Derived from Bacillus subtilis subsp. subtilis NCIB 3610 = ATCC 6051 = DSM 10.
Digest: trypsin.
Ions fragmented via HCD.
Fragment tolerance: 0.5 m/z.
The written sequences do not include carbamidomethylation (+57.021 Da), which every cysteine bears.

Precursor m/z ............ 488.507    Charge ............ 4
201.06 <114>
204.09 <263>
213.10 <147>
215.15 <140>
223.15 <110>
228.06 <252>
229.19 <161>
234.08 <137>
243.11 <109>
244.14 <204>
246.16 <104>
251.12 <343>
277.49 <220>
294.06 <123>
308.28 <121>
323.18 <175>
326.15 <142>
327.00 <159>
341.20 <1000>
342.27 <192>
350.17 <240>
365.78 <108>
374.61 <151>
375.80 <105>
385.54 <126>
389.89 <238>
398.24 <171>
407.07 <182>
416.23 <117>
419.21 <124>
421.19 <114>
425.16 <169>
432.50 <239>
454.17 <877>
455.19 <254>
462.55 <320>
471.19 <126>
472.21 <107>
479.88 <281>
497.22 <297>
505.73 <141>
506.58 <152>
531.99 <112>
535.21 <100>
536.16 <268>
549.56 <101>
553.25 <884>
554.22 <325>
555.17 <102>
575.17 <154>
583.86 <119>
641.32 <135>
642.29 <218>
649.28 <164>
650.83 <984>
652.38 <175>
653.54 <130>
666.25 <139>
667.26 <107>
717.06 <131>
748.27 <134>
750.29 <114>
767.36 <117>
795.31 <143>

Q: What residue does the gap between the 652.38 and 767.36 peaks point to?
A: The gap equals 114.98 and corresponds to aspartate (D), which has a residue mass of 115.03.

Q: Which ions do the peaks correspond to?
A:
| m/z | ion |
|---|---|
| 204.09 | y2 |
| 243.11 | b2-NH3 |
| 323.18 | y3-H2O |
| 341.20 | y3 |
| 398.24 | b7++ or b4-H2O |
| 416.23 | b4 |
| 454.17 | y4 |
| 455.19 | y4 M+1 |
| 471.19 | y9++ |
| 505.73 | b9++ or y10-H2O++ |
| 535.21 | b5-H2O or y5-H2O |
| 553.25 | b5 or y5 |
| 649.28 | b6-NH3 |
| 652.38 | y6 |
| 666.25 | b6 |
| 767.36 | y7 |
| 795.31 | b7 |

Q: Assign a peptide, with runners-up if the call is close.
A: KMGVHIEQSSSDVVIHGK (prob. 99%)

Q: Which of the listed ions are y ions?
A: y2, y3, y4, y6, y7 and y9.